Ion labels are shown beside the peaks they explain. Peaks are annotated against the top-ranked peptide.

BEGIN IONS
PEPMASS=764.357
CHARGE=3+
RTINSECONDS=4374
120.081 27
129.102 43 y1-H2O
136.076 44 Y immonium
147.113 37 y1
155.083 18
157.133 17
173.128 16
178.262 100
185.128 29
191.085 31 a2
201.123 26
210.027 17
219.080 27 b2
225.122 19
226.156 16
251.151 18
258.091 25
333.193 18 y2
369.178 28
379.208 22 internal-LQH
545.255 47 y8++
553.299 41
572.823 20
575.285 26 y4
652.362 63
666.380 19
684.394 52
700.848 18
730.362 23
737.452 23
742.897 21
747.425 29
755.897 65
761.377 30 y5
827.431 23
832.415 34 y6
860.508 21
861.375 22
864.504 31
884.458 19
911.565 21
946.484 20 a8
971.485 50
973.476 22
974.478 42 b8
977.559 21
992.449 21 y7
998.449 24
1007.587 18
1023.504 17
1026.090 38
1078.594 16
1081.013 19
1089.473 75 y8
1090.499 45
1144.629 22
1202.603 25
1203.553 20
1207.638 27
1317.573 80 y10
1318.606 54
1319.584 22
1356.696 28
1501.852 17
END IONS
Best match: MSYTLQHLPMPC(cam)AWNQWK
Probability: 99%
PTMs: carbamidomethylation on C12
Calculated monoisotopic mass: 2290.0486 Da
Matched intensity: 31%
Bonds covered: 9 of 17
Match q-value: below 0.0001
Source protein: Glycine N-acyltransferase (Glyat, Q91XE0)
Location: 275-292
Measured neutral mass: 2290.049 Da
Order not shown by the fragments: M1-S2, Y3-L8, P9-M10, N15-Q16

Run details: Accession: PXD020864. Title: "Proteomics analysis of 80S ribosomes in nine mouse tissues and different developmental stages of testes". The sample under study is from Mus musculus. The sample: material: kidney; time: adult; extract: 80S ribosome (monosome) proteins. Proteins were cut into peptides with trypsin. Mass spectrometer Orbitrap Fusion Lumos, fragmentation HCD.